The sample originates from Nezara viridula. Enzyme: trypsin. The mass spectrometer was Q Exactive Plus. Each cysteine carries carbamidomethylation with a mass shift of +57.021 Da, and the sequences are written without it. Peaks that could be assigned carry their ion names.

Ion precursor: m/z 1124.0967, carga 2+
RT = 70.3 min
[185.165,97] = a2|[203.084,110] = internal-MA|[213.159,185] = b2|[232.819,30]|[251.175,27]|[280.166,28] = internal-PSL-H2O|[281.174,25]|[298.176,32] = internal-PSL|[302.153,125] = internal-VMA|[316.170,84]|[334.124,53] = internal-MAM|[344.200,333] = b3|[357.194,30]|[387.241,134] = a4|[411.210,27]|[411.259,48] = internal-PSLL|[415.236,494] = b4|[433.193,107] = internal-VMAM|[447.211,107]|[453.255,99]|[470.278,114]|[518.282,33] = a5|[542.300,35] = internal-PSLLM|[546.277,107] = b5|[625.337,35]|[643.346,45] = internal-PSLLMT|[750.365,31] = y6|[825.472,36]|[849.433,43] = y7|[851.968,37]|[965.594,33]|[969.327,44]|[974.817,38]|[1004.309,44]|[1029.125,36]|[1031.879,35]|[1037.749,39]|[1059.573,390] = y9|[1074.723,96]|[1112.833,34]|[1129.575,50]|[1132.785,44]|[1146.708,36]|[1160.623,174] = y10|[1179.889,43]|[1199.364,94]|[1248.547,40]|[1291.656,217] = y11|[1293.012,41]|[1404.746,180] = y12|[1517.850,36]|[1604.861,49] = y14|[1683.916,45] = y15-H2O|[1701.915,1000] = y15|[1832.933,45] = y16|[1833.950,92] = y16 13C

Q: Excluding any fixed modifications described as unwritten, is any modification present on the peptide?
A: No, none.

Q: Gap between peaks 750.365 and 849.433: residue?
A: The residue matching the gap of 99.068 is valine (V), residue mass 99.068.

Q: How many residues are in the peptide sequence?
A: 20 residues long.

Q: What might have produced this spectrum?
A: IVMAMPSLLMTPIVLEEMTK
Est. probability: 99%

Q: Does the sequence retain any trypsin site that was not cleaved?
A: No missed cleavages.

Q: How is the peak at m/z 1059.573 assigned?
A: That peak, m/z 1059.573, is y9: the last 9 residues (PIVLEEMTK), charge 1+.

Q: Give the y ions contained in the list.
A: y6, y7, y9, y10, y11, y12, y14, y15 and y16.